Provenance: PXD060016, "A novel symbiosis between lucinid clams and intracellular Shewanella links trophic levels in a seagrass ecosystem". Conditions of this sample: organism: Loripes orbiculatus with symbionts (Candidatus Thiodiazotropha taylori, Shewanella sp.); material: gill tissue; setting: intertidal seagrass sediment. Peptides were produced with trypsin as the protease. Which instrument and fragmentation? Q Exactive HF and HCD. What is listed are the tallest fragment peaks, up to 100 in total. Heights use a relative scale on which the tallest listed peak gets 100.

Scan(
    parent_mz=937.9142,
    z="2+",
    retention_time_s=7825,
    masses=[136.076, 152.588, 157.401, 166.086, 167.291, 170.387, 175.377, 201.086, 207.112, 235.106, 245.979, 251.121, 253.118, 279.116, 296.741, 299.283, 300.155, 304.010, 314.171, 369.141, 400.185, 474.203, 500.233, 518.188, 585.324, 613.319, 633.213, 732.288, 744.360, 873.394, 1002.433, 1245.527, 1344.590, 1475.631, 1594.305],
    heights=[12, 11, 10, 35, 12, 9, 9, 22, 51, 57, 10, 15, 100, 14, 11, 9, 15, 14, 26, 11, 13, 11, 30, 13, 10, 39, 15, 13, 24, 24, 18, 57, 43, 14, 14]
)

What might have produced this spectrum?
1) AELADIMEEQDVMFSF (confidence 0.99)

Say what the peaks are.
166.09 y1, 201.09 b2, 235.11 y2-H2O, 251.12 internal MF-CO, 253.12 y2, 279.12 internal MF, 300.16 internal LAD, 314.17 b3, 400.19 y3, 474.20 internal QDVM, 500.23 b5, 518.19 internal MEEQ, 585.32 a6, 613.32 b6, 744.36 b7, 873.39 b8, 1002.43 b9, 1245.53 b11, 1344.59 b12, 1475.63 b13

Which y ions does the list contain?
y1, y2 and y3.

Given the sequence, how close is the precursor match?
The error is +1.3 ppm relative to the theoretical m/z of 937.9130.